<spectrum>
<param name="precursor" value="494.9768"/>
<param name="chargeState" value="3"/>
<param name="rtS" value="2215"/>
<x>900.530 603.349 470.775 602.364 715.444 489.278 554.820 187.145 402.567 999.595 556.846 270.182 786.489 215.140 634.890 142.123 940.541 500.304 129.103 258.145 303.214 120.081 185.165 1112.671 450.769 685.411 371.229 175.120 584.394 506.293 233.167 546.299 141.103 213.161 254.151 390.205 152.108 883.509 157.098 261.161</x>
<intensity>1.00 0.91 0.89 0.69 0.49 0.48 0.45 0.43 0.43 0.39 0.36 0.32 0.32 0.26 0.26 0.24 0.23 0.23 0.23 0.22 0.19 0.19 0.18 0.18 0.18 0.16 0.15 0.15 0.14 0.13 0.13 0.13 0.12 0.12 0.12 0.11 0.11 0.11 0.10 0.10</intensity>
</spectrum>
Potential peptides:
* LTGVLVNAIIGEKR: fairly confident
Mods: none | Chemical formula: C66H119N19O19 | Error: +10.5 ppm | Cleavages seen: 11 of 13 | From protein: sulfate adenylyltransferase (SAMN02745219_03055, A0A1M6L4S9) | Position in protein: 223-236 | Measured neutral mass: 1481.909 Da
Peak labels: y1 175.12 | y2 303.21 | y2++ 152.11 | y4 489.28 | y5 602.36 | y6 715.44 | y7 786.49 | y8 900.53 | y8++ 450.77 | y9 999.60 | y9++ 500.30 | y10 1112.67 | y10++ 556.85 | y12++ 634.89 | y13++ 685.41 | b2 215.14 | b4 371.23 | y8-NH3 883.51 | b3-H2O 254.15 | a2 187.15 | int GV-CO 129.10 | int GV 157.10 | int VL-CO 185.17 | int VL 213.16 | int EK 258.15 | int GVL 270.18

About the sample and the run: The sample under study is from Desulfofundulus sp. TPOSR. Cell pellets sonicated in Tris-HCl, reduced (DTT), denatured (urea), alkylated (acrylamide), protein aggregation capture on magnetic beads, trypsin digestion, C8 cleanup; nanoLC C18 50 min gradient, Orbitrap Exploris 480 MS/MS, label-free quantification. Conditions of this sample: strain: TPOSR (DSM 110707); genome: GCF_011393055.1; material: cells; treatment: lactate (20 mM) as electron donor; time: mid-exponential phase. The sample was digested using trypsin. Tandem mass spectra were obtained on Orbitrap Exploris 480 by means of HCD fragmentation.